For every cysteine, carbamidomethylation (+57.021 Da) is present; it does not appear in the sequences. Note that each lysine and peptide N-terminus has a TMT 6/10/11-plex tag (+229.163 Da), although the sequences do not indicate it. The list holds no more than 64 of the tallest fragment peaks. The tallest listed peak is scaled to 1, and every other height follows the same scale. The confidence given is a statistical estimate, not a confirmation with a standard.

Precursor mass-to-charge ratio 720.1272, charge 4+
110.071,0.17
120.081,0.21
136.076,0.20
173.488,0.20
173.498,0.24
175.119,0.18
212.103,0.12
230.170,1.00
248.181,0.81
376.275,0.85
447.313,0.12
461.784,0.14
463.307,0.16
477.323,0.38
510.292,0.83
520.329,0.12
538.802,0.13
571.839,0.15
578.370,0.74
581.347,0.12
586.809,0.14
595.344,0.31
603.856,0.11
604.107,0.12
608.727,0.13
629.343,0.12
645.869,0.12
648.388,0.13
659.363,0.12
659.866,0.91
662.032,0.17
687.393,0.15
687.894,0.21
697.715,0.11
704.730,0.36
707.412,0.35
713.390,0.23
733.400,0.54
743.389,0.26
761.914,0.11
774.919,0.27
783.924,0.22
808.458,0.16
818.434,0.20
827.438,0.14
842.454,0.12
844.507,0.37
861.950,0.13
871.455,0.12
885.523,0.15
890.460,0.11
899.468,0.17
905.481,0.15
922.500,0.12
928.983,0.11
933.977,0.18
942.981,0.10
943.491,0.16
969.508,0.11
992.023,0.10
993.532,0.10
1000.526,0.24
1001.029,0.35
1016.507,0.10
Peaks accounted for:
  120.081 immonium F
  230.170 cleaved tag
  376.275 y1
  477.323 y2
  510.292 b5++
  538.802 b6++
  578.370 y3
  595.344 b7++
  659.866 b8++
  707.412 y4
  733.400 b9++
  774.919 b10-H2O++
  783.924 b10++
  808.458 y5
  818.434 b11-H2O++
  827.438 b11++
  861.950 b12-H2O++
  890.460 b13-H2O++
  899.468 b13++
  905.481 y6-NH3
  922.500 y6
  933.977 b14-H2O++
  942.981 b14++
  943.491 b14++ isotope
  993.532 y7
Best candidate: TKSEN[Deamidated]GLEFTSSGSANTETTK (confidence 95%)
Modified residues: deamidation on N5 | Elemental formula: C113[13C]12H204N27[15N]3O46 | Error: -2.2 ppm | Bond coverage: 15 of 20 | Order not fixed by the main ion series: T1-N5, S12-G13

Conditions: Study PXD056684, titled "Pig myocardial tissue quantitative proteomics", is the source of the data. The sample under study is from Sus scrofa domesticus. Sample conditions: strain: Large White; material: myocardial tissue. The digest was prepared with trypsin. Data were collected with HCD fragmentation on Orbitrap Fusion.